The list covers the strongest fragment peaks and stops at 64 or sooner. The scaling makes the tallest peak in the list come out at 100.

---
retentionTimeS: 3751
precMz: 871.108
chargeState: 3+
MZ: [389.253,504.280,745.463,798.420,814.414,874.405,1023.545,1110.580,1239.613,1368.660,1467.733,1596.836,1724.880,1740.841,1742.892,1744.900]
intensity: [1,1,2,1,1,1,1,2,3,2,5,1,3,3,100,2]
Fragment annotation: 798.420 y15++ | 1742.892 y16 +F | 504.280 b4 | 1724.880 y16-H2O | 1740.841 b15-H2O
First choice: YLINSYDFVNDTLSLKHTSAGPR, 60%
Likely also present: FKVEESYDLKDTLR (2+, m/z 871.95): 389.253 y3 | 1023.545 y8 | 1110.580 y9 | 1368.660 y11 | 1467.733 y12

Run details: organism=Homo sapiens. The proteins were cleaved with trypsin. Instrument of acquisition: timsTOF Pro 2.